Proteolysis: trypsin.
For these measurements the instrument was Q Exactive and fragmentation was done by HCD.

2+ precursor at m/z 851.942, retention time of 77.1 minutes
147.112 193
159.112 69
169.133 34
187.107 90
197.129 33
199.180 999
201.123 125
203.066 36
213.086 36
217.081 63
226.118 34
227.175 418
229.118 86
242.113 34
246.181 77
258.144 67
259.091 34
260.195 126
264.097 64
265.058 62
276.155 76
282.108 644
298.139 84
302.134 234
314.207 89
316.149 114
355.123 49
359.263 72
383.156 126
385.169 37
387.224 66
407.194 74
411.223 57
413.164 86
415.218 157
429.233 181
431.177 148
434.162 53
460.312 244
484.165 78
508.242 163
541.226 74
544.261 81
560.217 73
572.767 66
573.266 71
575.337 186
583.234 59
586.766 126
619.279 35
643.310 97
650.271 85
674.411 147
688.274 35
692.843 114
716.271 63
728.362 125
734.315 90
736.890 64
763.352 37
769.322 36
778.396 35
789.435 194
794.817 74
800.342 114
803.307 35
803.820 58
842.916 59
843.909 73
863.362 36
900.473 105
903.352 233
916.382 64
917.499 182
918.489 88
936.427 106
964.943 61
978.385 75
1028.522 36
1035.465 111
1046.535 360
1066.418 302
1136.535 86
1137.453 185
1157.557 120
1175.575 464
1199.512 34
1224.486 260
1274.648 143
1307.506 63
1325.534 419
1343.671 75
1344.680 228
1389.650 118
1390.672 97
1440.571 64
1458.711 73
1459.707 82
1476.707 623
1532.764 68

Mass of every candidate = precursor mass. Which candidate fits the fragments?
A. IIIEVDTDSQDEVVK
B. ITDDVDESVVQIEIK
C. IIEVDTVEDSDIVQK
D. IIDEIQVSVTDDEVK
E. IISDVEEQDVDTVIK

Best fit: E

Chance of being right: 99%
Peak labels:
147.112  y1 +K
260.195  y2 +I
359.263  y3 +V
460.312  y4 +T
575.337  y5 +D
674.411  y6 +V
789.435  y7 +D
917.499  y8 +Q
1046.535  y9 +E
1175.575  y10 +E
1274.648  y11 +V
1389.650  y12 +D
1476.707  y13 +S
227.175  b2 +II
314.207  b3 +S
429.233  b4 +D
900.473  y8-NH3
1028.522  y9-H2O
1157.557  y10-H2O
1458.711  y13-H2O
411.223  b4-H2O
199.180  a2
201.123  internal IS
203.066  internal SD
217.081  internal DT
229.118  internal VE
259.091  internal EE
298.139  internal ISD-H2O
302.134  internal SDV
316.149  internal ISD
415.218  internal ISDV
431.177  internal SDVE
1459.707  y13-H2O isotope